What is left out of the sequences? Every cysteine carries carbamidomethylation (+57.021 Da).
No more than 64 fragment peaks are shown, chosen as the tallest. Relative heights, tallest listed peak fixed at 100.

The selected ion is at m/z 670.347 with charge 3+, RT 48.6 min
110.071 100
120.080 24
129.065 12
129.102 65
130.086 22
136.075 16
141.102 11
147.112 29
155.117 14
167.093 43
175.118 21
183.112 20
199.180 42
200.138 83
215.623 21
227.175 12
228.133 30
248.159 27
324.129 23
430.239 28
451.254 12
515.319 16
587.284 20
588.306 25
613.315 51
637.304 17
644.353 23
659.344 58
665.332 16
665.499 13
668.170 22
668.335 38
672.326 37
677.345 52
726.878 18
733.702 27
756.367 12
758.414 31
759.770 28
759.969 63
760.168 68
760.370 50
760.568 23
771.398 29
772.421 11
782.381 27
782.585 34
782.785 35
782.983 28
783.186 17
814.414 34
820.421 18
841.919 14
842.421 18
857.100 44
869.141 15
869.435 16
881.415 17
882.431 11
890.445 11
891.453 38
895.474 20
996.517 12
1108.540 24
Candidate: NLVFRDFTDEKEGPITK
P(correct): 90%
Elemental formula: C90H141N23O29; Matched intensity: 23%; Neutral mass: 2008.019 Da
Fragment ions: 200.14: a2; 129.10: y1-H2O; 891.45: y15^2; 228.13: b2; 147.11: y1; 248.16: y2; 1108.54: b9; 120.08: Imm-F; 644.35: y6; 130.09: y1-NH3; 842.42: y14^2 iso1; 515.32: y5; 841.92: y14^2; 451.25: y8^2

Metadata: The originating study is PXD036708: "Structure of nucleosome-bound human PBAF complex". Source species: Homo sapiens. Conditions of this sample: strain: Expi293F; material: purified recombinant PBAF complex bound to acetylated nucleosome; treatment: DSS cross-linking with ADP-BeF3. The proteins underwent trypsin digestion. Which instrument and fragmentation? Q Exactive and HCD.